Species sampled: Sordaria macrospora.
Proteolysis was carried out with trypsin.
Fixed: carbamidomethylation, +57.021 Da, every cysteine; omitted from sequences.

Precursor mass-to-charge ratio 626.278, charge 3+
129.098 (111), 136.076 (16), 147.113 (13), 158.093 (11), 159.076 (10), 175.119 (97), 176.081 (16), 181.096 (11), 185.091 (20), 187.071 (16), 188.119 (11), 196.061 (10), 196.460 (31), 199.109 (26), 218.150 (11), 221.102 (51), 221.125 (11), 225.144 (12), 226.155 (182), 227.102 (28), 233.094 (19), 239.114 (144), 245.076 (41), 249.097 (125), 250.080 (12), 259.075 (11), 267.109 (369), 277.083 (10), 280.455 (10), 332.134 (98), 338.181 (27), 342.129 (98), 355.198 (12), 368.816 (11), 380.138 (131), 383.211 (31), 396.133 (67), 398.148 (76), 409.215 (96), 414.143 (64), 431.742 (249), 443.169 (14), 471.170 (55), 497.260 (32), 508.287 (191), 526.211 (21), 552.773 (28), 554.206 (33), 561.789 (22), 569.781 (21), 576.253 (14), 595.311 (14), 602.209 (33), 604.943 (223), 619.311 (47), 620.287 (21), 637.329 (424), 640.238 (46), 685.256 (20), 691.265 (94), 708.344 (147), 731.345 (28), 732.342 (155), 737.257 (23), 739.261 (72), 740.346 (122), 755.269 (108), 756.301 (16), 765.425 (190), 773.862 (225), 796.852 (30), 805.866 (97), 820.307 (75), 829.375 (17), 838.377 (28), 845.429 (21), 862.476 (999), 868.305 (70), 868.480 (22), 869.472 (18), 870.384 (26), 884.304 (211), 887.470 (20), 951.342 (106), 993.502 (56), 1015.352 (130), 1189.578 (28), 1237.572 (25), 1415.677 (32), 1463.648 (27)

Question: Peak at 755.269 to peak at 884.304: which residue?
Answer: The distance between the peaks is 129.035, which fits the residue mass of glutamate (E), 129.043.

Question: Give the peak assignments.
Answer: 175.119 [y1], 338.181 [y2], 409.215 [y3], 508.287 [y4], 637.329 [y5], 765.425 [y6], 383.211 [y6++], 862.476 [y7], 431.742 [y7++], 993.502 [y8], 497.260 [y8++], 561.789 [y9++], 1237.572 [y10], 732.342 [y12++], 805.866 [y13++], 870.384 [y14++], 267.109 [b2], 414.143 [b3], 640.238 [b5], 755.269 [b6], 884.304 [b7], 1015.352 [b8], 158.093 [y1-NH3], 619.311 [y5-H2O], 552.773 [y9-H2O++], 773.862 [y13-CH4SO++], 796.852 [y13-H2O++], 249.097 [b2-H2O], 396.133 [b3-H2O], 691.265 [b6-CH4SO], 737.257 [b6-H2O], 820.307 [b7-CH4SO], 239.114 [a2], 604.943 [parent-CH4SO+++], 199.109 [PE-CO internal], 226.155 [PK internal], 227.102 [PE internal], 245.076 [ED internal], 259.075 [EM[Oxidation]-H2O internal], 277.083 [EM[Oxidation] internal], 342.129 [PED internal], 355.198 [PKE internal], 471.170 [PEDE internal], 602.209 [PEDEM internal], 136.076 [imm Y]

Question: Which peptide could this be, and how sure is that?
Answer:
#1 HEM[Oxidation]PEDEMPKEVAYR (confident)